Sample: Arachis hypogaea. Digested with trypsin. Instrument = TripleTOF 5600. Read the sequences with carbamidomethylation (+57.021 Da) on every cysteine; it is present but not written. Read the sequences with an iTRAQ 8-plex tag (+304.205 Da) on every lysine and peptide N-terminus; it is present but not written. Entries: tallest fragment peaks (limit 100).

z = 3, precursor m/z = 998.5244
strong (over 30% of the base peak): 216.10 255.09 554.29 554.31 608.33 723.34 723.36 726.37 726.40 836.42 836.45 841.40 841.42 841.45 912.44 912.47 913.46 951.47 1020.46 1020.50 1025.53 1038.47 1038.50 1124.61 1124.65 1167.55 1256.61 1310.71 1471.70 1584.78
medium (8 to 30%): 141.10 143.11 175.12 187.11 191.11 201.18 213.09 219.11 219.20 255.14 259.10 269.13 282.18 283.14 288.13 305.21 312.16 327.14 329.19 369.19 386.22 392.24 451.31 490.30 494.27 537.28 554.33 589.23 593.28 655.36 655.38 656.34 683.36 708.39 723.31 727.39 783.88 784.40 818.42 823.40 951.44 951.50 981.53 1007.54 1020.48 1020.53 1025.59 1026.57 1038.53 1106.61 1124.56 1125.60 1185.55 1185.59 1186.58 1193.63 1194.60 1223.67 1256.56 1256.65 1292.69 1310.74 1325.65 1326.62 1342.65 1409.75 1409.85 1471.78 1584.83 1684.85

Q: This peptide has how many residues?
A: The peptide is 27 residues long.

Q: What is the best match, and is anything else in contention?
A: STDDLN[Deamidated]SFASQLVSVVLADATPAGGPR
Posterior probability: 99%
Competing matches: none close

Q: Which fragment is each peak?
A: 175.12 y1, 187.11 int. VS, 216.10 int. SQ, 219.11 int. FA, 255.14 y2-NH3, 283.14 int. PAGG, 312.16 y3-NH3, 329.19 int. SQL, 369.19 y4-NH3, 386.22 y4, 392.24 b1, 537.28 y6-NH3, 554.29 y12-NH3^2+, 554.31 y6, 608.33 b3, 655.36 y7, 708.39 y8-H2O, 723.34 b4, 726.40 y8, 818.42 b5-H2O, 823.40 y9-H2O, 836.42 b5, 841.42 y9, 912.44 y10, 951.44 b6, 1007.54 y11-H2O, 1020.48 b7-H2O, 1025.53 y11, 1038.50 b7, 1106.61 y12-H2O, 1124.61 y12, 1167.55 b8-H2O, 1185.55 b8, 1193.63 y24^2+, 1223.67 y13, 1256.61 b9, 1292.69 y14-H2O, 1310.71 y14, 1326.62 b10-NH3, 1409.75 y15, 1471.70 b11, 1584.78 b12

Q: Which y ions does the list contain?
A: y1, y4, y6, y7, y8, y9, y10, y11, y12, y13, y14, y15 and y24.

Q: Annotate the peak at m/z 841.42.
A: m/z 841.42, ion y9, the last 9 residues (DATPAGGPR), charge 1+.

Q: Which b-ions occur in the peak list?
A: b1, b3, b4, b5, b6, b7, b8, b9, b11 and b12.